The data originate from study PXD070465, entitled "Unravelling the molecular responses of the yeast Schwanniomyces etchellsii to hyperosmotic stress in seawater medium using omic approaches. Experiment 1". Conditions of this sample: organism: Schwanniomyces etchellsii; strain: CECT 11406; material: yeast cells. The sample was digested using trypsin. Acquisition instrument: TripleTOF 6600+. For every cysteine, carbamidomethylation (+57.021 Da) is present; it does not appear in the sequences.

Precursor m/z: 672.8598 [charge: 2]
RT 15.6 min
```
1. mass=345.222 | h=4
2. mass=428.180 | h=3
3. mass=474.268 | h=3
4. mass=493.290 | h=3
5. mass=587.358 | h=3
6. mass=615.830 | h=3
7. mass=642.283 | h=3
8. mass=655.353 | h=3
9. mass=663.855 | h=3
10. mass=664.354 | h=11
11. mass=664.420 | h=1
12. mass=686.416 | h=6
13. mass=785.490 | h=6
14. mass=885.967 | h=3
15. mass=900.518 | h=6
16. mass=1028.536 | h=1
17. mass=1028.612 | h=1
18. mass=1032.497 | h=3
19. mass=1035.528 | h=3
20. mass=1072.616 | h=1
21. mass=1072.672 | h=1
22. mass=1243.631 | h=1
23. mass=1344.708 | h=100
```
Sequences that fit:
  DSNKDVVIEGLR [0.99]
Modifications: none
Monoisotopic mass: 1343.7045 Da
Intensity explained: 86%
Cleavages seen: 7 of 11
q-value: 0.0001
Precursor neutral mass: 1343.705 Da
Order not fixed by the main ion series: D1-N3, G10-R12
Peaks accounted for: 345.22 y3, 474.27 y4, 587.36 y5, 686.42 y6, 785.49 y7, 900.52 y8, 1028.61 y9, 428.18 b4-NH3, 663.86 p-H2O++, 664.35 p-NH3++, 1344.71 p